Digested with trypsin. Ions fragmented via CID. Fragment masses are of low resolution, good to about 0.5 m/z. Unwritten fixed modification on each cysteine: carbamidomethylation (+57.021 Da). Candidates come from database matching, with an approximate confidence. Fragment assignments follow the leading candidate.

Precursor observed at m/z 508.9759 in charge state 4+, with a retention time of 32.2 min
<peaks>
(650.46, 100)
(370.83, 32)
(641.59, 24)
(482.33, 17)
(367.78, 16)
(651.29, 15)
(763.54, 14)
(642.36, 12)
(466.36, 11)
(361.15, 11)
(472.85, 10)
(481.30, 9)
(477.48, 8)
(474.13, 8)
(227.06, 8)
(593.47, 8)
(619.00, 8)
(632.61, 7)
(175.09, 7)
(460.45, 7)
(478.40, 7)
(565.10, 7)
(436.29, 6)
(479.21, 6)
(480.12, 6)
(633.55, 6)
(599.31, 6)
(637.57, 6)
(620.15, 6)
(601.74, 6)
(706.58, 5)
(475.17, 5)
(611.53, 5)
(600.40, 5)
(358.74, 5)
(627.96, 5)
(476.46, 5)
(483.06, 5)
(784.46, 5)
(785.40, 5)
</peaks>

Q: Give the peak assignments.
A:
- y1, 175.09
- y3, 361.15
- y6(2+), 367.78
- b4, 436.29
- b12(3+), 466.36
- b10(2+), 593.47
- b11-H2O(2+) or b11-NH3(2+), 641.59
- b11(2+), 650.46
- b13(2+), 763.54

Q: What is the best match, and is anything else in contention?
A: AHNIEDDSRM[Oxidation]NPEFADR
Confidence: 0.99

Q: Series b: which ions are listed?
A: b4, b10, b11, b12 and b13.

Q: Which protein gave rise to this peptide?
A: ERC protein 2 (Erc2, Q6PH08, Mus musculus), residues 688 to 704; it is shared, with other genes numbering 2.

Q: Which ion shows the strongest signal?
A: You are looking at b11(2+) at m/z 650.46, which corresponds to the first 11 residues (AHNIEDDSRMN), charge 2+.